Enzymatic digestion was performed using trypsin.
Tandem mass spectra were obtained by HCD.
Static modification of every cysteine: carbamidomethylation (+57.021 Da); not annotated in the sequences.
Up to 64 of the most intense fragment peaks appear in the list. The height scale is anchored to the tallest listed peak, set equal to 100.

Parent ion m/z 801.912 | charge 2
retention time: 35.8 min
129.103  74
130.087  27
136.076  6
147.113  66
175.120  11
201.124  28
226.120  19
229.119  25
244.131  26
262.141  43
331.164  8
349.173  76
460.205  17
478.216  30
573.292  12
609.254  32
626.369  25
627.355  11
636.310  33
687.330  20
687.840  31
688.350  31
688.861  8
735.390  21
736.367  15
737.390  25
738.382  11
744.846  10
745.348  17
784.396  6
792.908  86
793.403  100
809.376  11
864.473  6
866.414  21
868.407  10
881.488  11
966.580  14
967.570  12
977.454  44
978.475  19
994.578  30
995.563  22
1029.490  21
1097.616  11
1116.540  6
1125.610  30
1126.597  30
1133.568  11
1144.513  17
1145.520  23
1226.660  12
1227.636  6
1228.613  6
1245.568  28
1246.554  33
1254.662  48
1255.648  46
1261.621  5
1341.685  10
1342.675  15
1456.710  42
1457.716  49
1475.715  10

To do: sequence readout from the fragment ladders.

The neutral mass is 1601.809 Da for the 2+ precursor at m/z 801.912.

For the y series, read from the C-terminus and start from water plus a proton (19.018):
y1 147.113: +128.095 = K
y2 262.141: +115.028 = D
y3 349.173: +87.032 = S
y4 478.216: +129.043 = E
y5 609.254: +131.038 = M
y7 809.376: +200.122 = a gap that may be L/I + S, or T + V (this step gives no order)
y9 977.454: +168.078 = a gap that may be A + P (this step gives no order)
y10 1133.568: +156.114 = R
y11 1261.621: +128.053 = Q
MH+ - last y ion: 341.20 = an open gap

From the N-terminus, the b series, with one proton (1.007) as its origin:
b2 229.119: +228.112 = a gap that may be D + L/I, or E + V, or M + P (this step gives no order)
b? 626.369: +397.250 = an open gap
b? 881.488: +255.119 = an open gap
b? 994.578: +113.090 = L/I
b? 1125.610: +131.032 = M
b? 1254.662: +129.052 = E
b? 1341.685: +87.023 = S
b? 1456.710: +115.025 = D
Delta mass, final b ion to full peptide (MH+ minus water): 128.10 = K

From b 229.119, y 1261.621 and the neutral mass: 113.08 = L/I
From b 881.488, y 809.376 and the neutral mass: 87.04 = S

Partial sequence: <gap 228.112>LQR<gap 168.078>SLMESDK. L = Leu or Ile.

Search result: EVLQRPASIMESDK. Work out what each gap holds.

228.112: EV, 228.111 by calculation
168.078: PA, 168.090 by calculation
Whole peptide: calculated 1601.808 Da, measured 1601.809.

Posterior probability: 99%
What each peak is:
- y1-H2O, 129.10
- y1-NH3, 130.09
- y1, 147.11
- a2, 201.12
- b2, 229.12
- y2-H2O, 244.13
- y2, 262.14
- y3-H2O, 331.16
- y3, 349.17
- y4-H2O, 460.21
- y4, 478.22
- y5, 609.25
- b5, 626.37
- y13++, 737.39
- prec-H2O++, 792.91
- prec-NH3++, 793.40
- y7, 809.38
- b8-NH3, 864.47
- b8, 881.49
- a9, 966.58
- y9, 977.45
- b9, 994.58
- a10, 1097.62
- y10-NH3, 1116.54
- b10, 1125.61
- y10, 1133.57
- a11, 1226.66
- b11, 1254.66
- y11, 1261.62
- b12, 1341.69
- b13, 1456.71
- b13 isotope, 1457.72